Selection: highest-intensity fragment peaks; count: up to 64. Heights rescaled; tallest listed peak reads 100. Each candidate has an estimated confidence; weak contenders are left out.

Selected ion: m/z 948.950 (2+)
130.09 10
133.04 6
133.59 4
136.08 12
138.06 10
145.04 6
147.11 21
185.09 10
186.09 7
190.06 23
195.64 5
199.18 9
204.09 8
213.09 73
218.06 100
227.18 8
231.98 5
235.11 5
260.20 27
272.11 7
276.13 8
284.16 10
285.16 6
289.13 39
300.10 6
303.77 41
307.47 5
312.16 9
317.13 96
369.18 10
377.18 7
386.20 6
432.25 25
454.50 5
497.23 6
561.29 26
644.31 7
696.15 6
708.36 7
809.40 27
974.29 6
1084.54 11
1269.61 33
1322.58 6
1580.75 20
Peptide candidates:
* C(cam)GVPDVGQFQTFEGDLK (99%)
Formula: C83H125N21O28S
Calculated mass: 1895.8724 Da
Bonds covered: 10 of 16
Protein: Matrix metalloproteinase-9 (MMP9, F7AGL5)
Residues: 99-115
Measured neutral mass: 1895.885 Da
Peak assignments:
130.09 10 y_1-17
133.04 6 a_1
133.59 4 ?
136.08 12 ?
138.06 10 ?
145.04 6 ?
147.11 21 y_1
185.09 10 internal PD-28
186.09 7 internal GQ
190.06 23 a_2
195.64 5 ?
199.18 9 ?
204.09 8 ?
213.09 73 internal PD
218.06 100 b_2
227.18 8 ?
231.98 5 ?
235.11 5 ?
260.20 27 y_2
272.11 7 ?
276.13 8 internal QF
284.16 10 ?
285.16 6 internal VGQ
289.13 39 a_3
300.10 6 ?
303.77 41 ?
307.47 5 ?
312.16 9 internal VPD
317.13 96 b_3
369.18 10 internal GVPD
377.18 7 internal FQT
386.20 6 ?
432.25 25 y_4
454.50 5 ?
497.23 6 internal PDVGQ
561.29 26 y_5
644.31 7 internal PDVGQF
696.15 6 ?
708.36 7 y_6
809.40 27 y_7
974.29 6 ?
1084.54 11 y_9
1269.61 33 y_11
1322.58 6 ?
1580.75 20 y_14

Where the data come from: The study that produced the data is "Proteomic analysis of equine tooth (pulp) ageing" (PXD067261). The biological material was derived from Equus caballus. Experimental condition: material: dental pulp of cheek tooth; extract: guanidine hydrochloride extract. The proteins underwent trypsin digestion. Acquired on Q Exactive HF.